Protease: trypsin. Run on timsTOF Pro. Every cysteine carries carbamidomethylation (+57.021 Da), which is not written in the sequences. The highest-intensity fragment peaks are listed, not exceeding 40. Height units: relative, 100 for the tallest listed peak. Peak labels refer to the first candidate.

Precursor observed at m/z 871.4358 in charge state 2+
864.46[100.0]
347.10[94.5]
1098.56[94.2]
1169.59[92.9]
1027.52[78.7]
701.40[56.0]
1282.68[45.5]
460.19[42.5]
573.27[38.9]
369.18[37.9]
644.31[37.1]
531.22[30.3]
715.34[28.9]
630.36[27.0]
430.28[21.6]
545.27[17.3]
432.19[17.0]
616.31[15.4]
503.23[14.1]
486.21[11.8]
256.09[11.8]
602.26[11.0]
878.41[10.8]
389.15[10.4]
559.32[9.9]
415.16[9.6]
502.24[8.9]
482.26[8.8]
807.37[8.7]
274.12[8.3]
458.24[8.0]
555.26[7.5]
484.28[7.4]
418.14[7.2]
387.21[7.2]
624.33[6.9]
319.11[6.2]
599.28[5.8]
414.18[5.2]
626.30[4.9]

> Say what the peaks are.
ion	m/z
internal CI	274.12
a3	319.11
b3	347.10
internal CIL	387.21
internal DCI	389.15
y4	430.28
a4	432.19
internal CILA	458.24
b4	460.19
internal DCIL	502.24
a5	545.27
b5-H2O	555.26
y5	559.32
b5	573.27
a6	616.31
b6-H2O	626.30
y6	630.36
b6	644.31
y7	701.40
b7	715.34
y8	864.46
b8	878.41
y9	1027.52
y10	1098.56
y11	1169.59
y12	1282.68

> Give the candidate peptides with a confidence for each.
ADCILAAYYAAEAALR
Confidence: confident

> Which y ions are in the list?
y4, y5, y6, y7, y8, y9, y10, y11 and y12.

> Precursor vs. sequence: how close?
The m/z calculates to 871.4325, so the error is +3.8 ppm.

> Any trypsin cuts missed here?
Zero missed sites.

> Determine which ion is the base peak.
m/z 864.46 is labelled y8, which refers to the last 8 residues (YAAEAALR), charge 1+.